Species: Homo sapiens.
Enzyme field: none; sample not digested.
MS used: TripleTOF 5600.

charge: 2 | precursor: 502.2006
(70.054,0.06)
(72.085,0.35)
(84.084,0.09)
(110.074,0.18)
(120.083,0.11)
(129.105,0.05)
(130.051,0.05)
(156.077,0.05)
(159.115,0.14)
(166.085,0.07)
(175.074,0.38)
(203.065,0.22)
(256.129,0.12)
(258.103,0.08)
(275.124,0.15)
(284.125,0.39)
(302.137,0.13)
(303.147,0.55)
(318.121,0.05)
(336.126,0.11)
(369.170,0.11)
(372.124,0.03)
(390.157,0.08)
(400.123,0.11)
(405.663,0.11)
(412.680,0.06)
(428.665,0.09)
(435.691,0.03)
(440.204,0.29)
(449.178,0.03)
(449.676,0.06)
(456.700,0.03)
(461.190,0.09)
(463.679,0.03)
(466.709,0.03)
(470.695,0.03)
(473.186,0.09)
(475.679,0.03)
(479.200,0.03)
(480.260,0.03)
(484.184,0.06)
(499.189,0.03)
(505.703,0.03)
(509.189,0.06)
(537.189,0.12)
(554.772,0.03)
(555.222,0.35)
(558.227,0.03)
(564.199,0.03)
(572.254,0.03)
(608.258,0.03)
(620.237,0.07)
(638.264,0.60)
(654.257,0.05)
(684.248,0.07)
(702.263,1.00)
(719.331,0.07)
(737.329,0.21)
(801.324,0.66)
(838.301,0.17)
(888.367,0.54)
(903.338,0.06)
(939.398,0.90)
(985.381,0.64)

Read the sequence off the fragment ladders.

The uncharged mass of the precursor at m/z 502.2006 (2+) is 1002.387 Da.

The y-ion series, read from the C-terminus, with a start of 19.018 (water plus a proton):
y1 166.085: +147.067 = F
y2 303.147: +137.062 = H
y3 440.204: +137.057 = H
y4 555.222: +115.018 = D
y5 702.263: +147.041 = M(+15.99)
y6 801.324: +99.061 = V
y7 888.367: +87.043 = S
Step from the last y ion to MH+: 115.03 = D

The b ions, taken from the N-terminus, build up from a proton (1.007):
b2 203.065: +202.058 = a gap consistent with A + M, or C + V, or D + S
b3 302.137: +99.072 = V
b4 449.178: +147.041 = M(+15.99)
b5 564.199: +115.021 = D
b7 838.301: +274.102 = possibly H + H
Step from the final b ion to the whole peptide (MH+ - H2O): 147.08 = F

The matched sequence, DSVM(ox)DHHF, has a theoretical mass of 1002.387 Da.

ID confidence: 99%
Ion assignments:
110.074 imm(H)
120.083 imm(F)
166.085 y1
175.074 a2
203.065 b2
275.124 internal HH
284.125 b3-H2O
302.137 b3
303.147 y2
440.204 y3
449.178 b4
537.189 internal M(ox)DHH
555.222 y4
564.199 b5
638.264 y5-CH4SO
684.248 y5-H2O
702.263 y5
801.324 y6
838.301 b7
888.367 y7